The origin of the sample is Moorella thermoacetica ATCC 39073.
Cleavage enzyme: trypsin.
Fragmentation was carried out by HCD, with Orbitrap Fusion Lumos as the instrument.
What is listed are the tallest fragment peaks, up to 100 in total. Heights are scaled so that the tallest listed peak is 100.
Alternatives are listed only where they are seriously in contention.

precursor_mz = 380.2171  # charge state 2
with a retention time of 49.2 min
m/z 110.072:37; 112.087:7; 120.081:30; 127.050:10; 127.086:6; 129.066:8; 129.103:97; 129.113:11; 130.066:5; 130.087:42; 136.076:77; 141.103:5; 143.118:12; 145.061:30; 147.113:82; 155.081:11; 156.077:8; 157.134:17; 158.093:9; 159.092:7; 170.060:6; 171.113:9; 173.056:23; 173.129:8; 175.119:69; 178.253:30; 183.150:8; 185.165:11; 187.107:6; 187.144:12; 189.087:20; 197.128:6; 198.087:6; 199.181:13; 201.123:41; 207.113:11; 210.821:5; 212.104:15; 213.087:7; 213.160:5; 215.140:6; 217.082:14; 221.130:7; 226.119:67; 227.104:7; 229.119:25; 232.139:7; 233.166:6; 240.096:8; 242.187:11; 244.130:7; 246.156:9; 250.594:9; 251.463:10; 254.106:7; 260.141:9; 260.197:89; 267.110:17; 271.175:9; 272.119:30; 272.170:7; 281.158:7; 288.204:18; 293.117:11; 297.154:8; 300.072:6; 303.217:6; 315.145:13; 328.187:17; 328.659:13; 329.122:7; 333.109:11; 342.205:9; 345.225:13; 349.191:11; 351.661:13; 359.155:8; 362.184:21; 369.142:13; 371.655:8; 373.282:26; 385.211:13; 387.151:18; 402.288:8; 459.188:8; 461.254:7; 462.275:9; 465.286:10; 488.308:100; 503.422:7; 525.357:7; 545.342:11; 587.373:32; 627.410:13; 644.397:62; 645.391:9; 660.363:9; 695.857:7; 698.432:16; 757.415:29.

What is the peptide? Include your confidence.
N(+0.98)GVDILK (secure, 99%)

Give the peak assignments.
129.103 [y1-H2O]; 130.087 [y1-NH3]; 145.061 [a2]; 147.113 [y1]; 173.056 [b2]; 242.187 [y2-H2O]; 244.130 [a3]; 260.197 [y2]; 272.119 [b3]; 328.187 [internal-VDI]; 342.205 [internal-DIL]; 359.155 [a4]; 369.142 [b4-H2O]; 373.282 [y3]; 385.211 [internal-GVDI]; 387.151 [b4]; 488.308 [y4]; 587.373 [y5]; 644.397 [y6]

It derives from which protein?
Uncharacterized protein (Moth_1668, Q2RHW9), residues 178 to 184.

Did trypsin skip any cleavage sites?
Missed cleavages: none.

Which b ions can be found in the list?
b2, b3 and b4.